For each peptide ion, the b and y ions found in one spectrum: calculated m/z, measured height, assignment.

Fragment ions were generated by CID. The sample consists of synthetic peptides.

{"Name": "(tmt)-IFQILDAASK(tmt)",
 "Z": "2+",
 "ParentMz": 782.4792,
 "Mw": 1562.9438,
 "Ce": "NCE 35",
 "peaks": [[343.2543,290,"b1"],[376.2757,240,"y1"],[463.3078,190,"y2"],[473.7922,30,"y7^2"],[490.3227,210,"b2"],[534.3448,180,"y3"],[605.3820,730,"y4"],[611.3557,30,"y9^2"],[618.3813,320,"b3"],[720.4089,300,"y5"],[731.4653,570,"b4"],[833.4930,410,"y6"],[844.5494,250,"b5"],[946.5771,250,"y7"],[959.5764,1000,"b6"],[1030.6134,230,"b7"],[1074.6356,130,"y8"],[1101.6505,190,"b8"],[1188.6826,130,"b9"],[1221.7041,390,"y9"]]}

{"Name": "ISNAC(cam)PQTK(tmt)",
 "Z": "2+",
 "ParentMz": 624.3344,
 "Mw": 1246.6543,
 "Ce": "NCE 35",
 "peaks": [[315.1663,20,"b3"],[351.7210,30,"y4^2"],[376.2757,170,"y1"],[386.2034,70,"b4"],[431.7363,100,"y5^2"],[467.2549,20,"y6^2"],[477.3234,40,"y2"],[524.2764,200,"y7^2"],[546.2341,430,"b5"],[567.7924,60,"y8^2"],[702.4348,1000,"y4"],[771.3454,20,"b7"],[862.4654,190,"y5"],[872.3931,40,"b8"],[933.5025,40,"y6"]]}

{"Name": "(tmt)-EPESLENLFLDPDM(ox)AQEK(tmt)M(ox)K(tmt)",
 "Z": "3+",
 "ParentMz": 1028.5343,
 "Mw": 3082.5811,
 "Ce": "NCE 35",
 "peaks": [[359.2128,91,"b1"],[376.2757,45,"y1"],[585.3082,91,"b3"],[672.3402,45,"b4"],[678.3750,182,"y7^2"],[784.4149,1000,"y9^2"],[785.4243,364,"b5"],[841.9283,45,"y10^2"],[914.4669,91,"b6"],[972.0046,45,"y12^2"],[1009.6116,91,"y4"],[1141.5939,136,"b8"],[1288.6622,91,"b9"],[1354.6636,45,"b19^2"],[1363.1951,182,"y19^2"],[1401.7463,91,"b10"],[1516.7733,864,"b11"],[1567.8224,45,"y9"],[1728.8529,91,"b13"]]}

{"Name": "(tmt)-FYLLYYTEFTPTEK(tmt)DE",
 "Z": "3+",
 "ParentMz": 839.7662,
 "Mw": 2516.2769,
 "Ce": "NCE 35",
 "peaks": [[474.2478,270,"y6^2"],[524.7716,122,"y7^2"],[598.3058,95,"y8^2"],[620.3453,135,"y3"],[653.3860,757,"b3"],[662.8271,68,"y9^2"],[713.3510,54,"y10^2"],[749.3879,68,"y4"],[766.4701,270,"b4"],[794.8826,95,"y11^2"],[850.4355,81,"y5"],[876.4143,41,"y12^2"],[929.5334,297,"b5"],[932.9564,27,"y13^2"],[947.4883,1000,"y6"],[1048.5360,311,"y7"],[1071.0300,27,"y15^2"],[1092.5967,149,"b6"],[1128.1057,27,"b14^2"],[1185.6191,27,"b15^2"],[1193.6444,95,"b7"],[1195.6044,81,"y8"],[1322.6870,108,"b8"],[1324.6470,41,"y9"],[1469.7554,27,"b9"],[1570.8031,95,"b10"]]}

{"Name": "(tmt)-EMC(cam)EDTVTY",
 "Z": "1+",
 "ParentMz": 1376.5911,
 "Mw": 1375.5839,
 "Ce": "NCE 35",
 "peaks": [[490.2533,50,"b2"],[650.2839,70,"b3"],[779.3265,150,"b4"],[894.3535,970,"b5"],[995.4011,610,"b6"],[1094.4696,1000,"b7"],[1195.5172,470,"b8"]]}

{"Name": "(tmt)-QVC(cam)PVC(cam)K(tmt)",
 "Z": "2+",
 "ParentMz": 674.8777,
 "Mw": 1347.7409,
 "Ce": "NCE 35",
 "peaks": [[358.2288,770,"b1"],[366.7174,30,"y4^2"],[376.2757,360,"y1"],[446.7328,70,"y5^2"],[457.2972,560,"b2"],[496.2669,10,"y6^2"],[536.3064,360,"y2"],[617.3278,790,"b3"],[635.3748,80,"y3"],[714.3806,50,"b4"],[732.4276,970,"y4"],[813.4490,210,"b5"],[892.4582,1000,"y5"],[973.4797,120,"b6"],[991.5266,770,"y6"]]}

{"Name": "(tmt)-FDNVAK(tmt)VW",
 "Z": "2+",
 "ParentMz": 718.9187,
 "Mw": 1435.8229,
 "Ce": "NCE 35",
 "peaks": [[377.2386,80,"b1"],[473.2896,20,"y6^2"],[492.2656,510,"b2"],[567.3396,1000,"b6^2"],[606.3085,110,"b3"],[616.8738,860,"b7^2"],[661.4235,80,"y3"],[732.4606,180,"y4"],[776.4140,90,"b5"],[831.5290,60,"y5"],[945.5719,410,"y6"],[1060.5989,120,"y7"]]}

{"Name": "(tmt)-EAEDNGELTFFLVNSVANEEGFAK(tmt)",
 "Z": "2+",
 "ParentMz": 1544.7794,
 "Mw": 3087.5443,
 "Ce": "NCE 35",
 "peaks": [[430.2499,10,"b2"],[447.3128,90,"y2"],[559.2925,190,"b3"],[594.3813,60,"y3"],[651.4027,510,"y4"],[674.3195,940,"b4"],[780.4453,290,"y5"],[788.3624,240,"b5"],[845.3839,190,"b6"],[909.4879,210,"y6"],[974.4265,720,"b7"],[1023.5308,430,"y7"],[1087.5105,600,"b8"],[1094.5680,860,"y8"],[1122.5911,10,"y18^2"],[1151.1018,20,"y19^2"],[1188.5582,390,"b9"],[1193.6364,250,"y9"],[1280.6685,460,"y10"],[1335.6266,430,"b10"],[1394.7113,1000,"y11"],[1482.6949,660,"b11"],[1493.7798,690,"y12"],[1595.7791,680,"b12"],[1606.8638,500,"y13"],[1694.8475,680,"b13"],[1753.9323,590,"y14"],[1808.8904,220,"b14"],[1895.9225,80,"b15"],[1901.0006,310,"y15"],[1994.9908,100,"b16"]]}

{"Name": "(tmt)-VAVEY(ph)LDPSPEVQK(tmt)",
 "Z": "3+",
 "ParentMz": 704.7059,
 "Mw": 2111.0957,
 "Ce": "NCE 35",
 "peaks": [[302.2050,30,"y3^2"],[329.2386,80,"b1"],[376.2757,430,"y1"],[400.2757,20,"b2"],[415.2527,1000,"y5^2"],[458.7687,100,"y6^2"],[499.3441,50,"b3"],[504.3343,370,"y2"],[507.2951,670,"y7^2"],[564.8085,200,"y8^2"],[603.4027,220,"y3"],[621.3506,30,"y9^2"],[628.3867,100,"b4"],[732.4453,40,"y4"],[742.8654,20,"y10^2"],[807.3867,20,"y11^2"],[829.4981,150,"y5"],[856.9209,20,"y12^2"],[871.4164,50,"b5"],[892.4395,20,"y13^2"],[916.5301,30,"y6"],[984.5005,130,"b6"],[1013.5829,100,"y7"],[1099.5275,600,"b7"],[1128.6099,10,"y8"],[1196.5802,10,"b8"],[1283.6122,240,"b9"]]}

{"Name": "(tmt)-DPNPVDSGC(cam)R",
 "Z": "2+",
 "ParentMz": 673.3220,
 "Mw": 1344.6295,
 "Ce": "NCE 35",
 "peaks": [[345.1971,520,"b1"],[479.2031,1000,"y4"],[556.2928,140,"b3"],[594.2300,30,"y5"],[653.3456,20,"b4"],[752.4140,80,"b5"],[790.3512,110,"y7"],[867.4410,990,"b6"],[904.3942,10,"y8"],[954.4730,20,"b7"],[1001.4469,790,"y9"],[1011.4944,20,"b8"],[1171.5251,20,"b9"]]}

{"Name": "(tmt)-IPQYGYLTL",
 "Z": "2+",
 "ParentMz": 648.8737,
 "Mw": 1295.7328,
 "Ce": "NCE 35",
 "peaks": [[233.1496,361,"y2"],[343.2543,917,"b1"],[346.2336,222,"y3"],[509.2970,139,"y4"],[566.3184,111,"y5"],[568.3656,361,"b3"],[729.3818,250,"y6"],[731.4290,194,"b4"],[788.4504,278,"b5"],[951.5137,889,"b6"],[954.4931,1000,"y8"],[1064.5978,944,"b7"]]}

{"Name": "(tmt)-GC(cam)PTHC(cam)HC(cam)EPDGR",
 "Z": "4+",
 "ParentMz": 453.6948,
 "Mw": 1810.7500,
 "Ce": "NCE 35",
 "peaks": [[175.1190,20,"y1"],[222.6137,120,"y4^2"],[232.1404,440,"y2"],[290.7889,10,"y7^3"],[344.1325,10,"y8^3"],[347.1674,60,"y3"],[360.4953,100,"b7^3"],[367.1503,190,"y6^2"],[389.8188,50,"y9^3"],[391.6945,90,"b5^2"],[413.8388,300,"b8^3"],[423.5013,40,"y10^3"],[435.6798,320,"y7^2"],[444.2201,1000,"y4"],[447.2223,430,"b2"],[471.7098,90,"b6^2"],[489.2039,90,"b10^3"],[515.6951,60,"y8^2"],[527.5463,730,"b11^3"],[540.2393,480,"b7^2"],[573.2627,60,"y5"],[584.2245,170,"y9^2"],[620.2546,80,"b8^2"],[634.7484,30,"y10^2"],[645.3228,50,"b4"],[684.7759,170,"b9^2"],[733.2933,20,"y6"],[782.3817,20,"b5"],[942.4124,30,"b6"]]}